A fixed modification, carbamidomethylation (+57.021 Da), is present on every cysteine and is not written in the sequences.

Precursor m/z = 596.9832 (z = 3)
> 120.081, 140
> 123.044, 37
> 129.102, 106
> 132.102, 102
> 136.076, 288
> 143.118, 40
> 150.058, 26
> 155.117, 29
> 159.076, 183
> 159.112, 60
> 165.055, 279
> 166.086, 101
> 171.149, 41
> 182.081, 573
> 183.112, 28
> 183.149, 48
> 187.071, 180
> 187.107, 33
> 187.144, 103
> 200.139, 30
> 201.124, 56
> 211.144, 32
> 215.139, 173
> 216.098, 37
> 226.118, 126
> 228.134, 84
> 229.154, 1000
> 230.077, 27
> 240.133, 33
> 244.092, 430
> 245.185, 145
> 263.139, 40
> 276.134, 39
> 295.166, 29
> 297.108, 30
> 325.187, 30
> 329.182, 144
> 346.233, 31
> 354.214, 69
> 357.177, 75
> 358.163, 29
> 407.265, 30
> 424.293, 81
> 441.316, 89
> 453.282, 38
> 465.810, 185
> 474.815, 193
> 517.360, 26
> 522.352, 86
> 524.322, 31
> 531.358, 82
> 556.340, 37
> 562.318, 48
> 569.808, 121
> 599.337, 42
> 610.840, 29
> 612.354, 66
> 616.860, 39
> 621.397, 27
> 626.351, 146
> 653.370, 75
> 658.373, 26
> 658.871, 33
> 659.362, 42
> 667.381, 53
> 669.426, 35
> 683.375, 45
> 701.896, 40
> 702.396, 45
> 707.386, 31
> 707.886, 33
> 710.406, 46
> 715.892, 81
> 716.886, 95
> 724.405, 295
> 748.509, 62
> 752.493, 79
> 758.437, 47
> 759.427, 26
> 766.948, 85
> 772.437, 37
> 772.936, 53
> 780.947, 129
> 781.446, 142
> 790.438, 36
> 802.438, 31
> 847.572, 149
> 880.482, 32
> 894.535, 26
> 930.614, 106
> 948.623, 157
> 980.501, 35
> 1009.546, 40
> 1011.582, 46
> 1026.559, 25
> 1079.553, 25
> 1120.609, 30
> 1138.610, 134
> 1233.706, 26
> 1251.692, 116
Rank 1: DAGLPQKVAEKLDEIY
How sure: 0.99
Lower-ranked matches: nothing close
Modifications: none
Formula: C80H129N19O27
Monoisotopic mass: 1787.9305 Da
Error: -1.5 ppm
Share of listed intensity explained: 27%
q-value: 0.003
Organism: Homo sapiens
Observed mass: 1787.928 Da
Assignments:
mz,ion
136.076,immonium Y
159.076,a(2)
182.081,y(1)
187.071,b(2)
216.098,a(3)
244.092,b(3)
295.166,y(2)
329.182,a(4)
354.214,internal-PQK
357.177,b(4)
358.163,internal-LDE
453.282,internal-PQKV
524.322,internal-PQKVA
616.860,b(12)-H2O(2+)
659.362,y(11)-H2O(2+)
683.375,b(13)(2+)
707.886,y(12)-H2O(2+)
716.886,y(12)(2+)
880.482,b(9)
980.501,y(8)
1079.553,y(9)
1120.609,b(11)-NH3

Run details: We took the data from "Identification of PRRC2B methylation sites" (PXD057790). Origin (species): Homo sapiens. Experimental condition: strain: HEK 293T; extract: chymotrypsin digest. The digestion used chymotrypsin. Mass spectrometer: Q Exactive. Fragmentation method: HCD.